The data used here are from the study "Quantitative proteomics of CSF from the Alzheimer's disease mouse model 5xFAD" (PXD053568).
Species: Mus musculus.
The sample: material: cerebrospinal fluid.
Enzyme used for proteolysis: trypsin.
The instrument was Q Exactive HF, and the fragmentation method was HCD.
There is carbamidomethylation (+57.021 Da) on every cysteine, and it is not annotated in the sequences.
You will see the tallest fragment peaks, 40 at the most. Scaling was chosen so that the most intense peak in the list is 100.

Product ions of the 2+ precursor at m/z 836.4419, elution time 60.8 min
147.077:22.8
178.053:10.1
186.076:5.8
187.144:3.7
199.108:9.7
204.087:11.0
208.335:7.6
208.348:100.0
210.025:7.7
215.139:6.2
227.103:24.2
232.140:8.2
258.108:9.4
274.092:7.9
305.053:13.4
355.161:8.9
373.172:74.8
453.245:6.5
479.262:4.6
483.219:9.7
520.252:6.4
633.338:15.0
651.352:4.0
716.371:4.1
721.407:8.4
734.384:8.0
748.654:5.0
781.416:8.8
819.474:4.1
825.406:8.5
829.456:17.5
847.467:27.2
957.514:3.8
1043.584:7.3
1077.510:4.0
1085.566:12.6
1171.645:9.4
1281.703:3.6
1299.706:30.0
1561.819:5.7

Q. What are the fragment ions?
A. y1 147.077; y3 373.172; y7 825.406; b2 215.139; b7 734.384; b8 847.467; b10 1043.584; b11 1171.645; b12 1299.706; y2-18 258.108; y3-18 355.161; y4-18 483.219; b7-18 716.371; b8-18 829.456; b12-18 1281.703; a2 187.144; a8 819.474; TP internal 199.108; PE internal 227.103; PVQQ internal 453.245; VHEL internal 479.262; PGVHE internal 520.252; PGVHEL internal 633.338

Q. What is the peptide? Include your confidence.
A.
- LTPGVHELPVQQPEQ, 99%

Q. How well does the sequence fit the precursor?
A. Theoretical m/z = 836.4387, thus error = +3.9 ppm.

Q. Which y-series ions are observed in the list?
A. y1, y3 and y7.

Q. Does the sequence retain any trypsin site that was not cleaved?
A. No.